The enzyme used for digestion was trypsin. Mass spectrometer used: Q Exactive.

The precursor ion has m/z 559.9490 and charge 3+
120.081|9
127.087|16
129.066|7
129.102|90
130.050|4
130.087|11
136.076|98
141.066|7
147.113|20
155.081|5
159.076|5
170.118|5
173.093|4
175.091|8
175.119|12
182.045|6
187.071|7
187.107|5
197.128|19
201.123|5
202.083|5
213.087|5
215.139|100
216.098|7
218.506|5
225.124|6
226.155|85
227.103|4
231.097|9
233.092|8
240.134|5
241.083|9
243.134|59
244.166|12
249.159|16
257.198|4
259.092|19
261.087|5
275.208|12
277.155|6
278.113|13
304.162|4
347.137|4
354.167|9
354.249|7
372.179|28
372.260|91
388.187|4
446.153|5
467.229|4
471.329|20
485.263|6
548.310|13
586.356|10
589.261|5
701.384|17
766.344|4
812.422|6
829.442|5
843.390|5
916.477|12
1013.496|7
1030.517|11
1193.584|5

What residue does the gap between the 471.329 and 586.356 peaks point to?
Subtraction gives 115.027, which matches the residue mass of aspartate (D) (115.027).

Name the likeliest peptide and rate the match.
LEELYNSQDDVPKK - high, 99%

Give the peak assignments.
147.113 [y1], 275.208 [y2], 372.260 [y3], 471.329 [y4], 586.356 [y5], 701.384 [y6], 829.442 [y7], 916.477 [y8], 1030.517 [y9], 1193.584 [y10], 243.134 [b2], 372.179 [b3], 485.263 [b4], 129.102 [y1-H2O], 130.087 [y1-NH3], 257.198 [y2-H2O], 354.249 [y3-H2O], 812.422 [y7-NH3], 1013.496 [y9-NH3], 225.124 [b2-H2O], 354.167 [b3-H2O], 215.139 [a2], 197.128 [VP internal], 202.083 [NS internal], 216.098 [SQ internal], 226.155 [PK internal], 231.097 [EE-CO internal], 241.083 [EE-H2O internal], 249.159 [LY-CO internal], 259.092 [EE internal], 277.155 [LY internal], 278.113 [YN internal], 446.153 [SQDD internal], 136.076 [Imm-Y]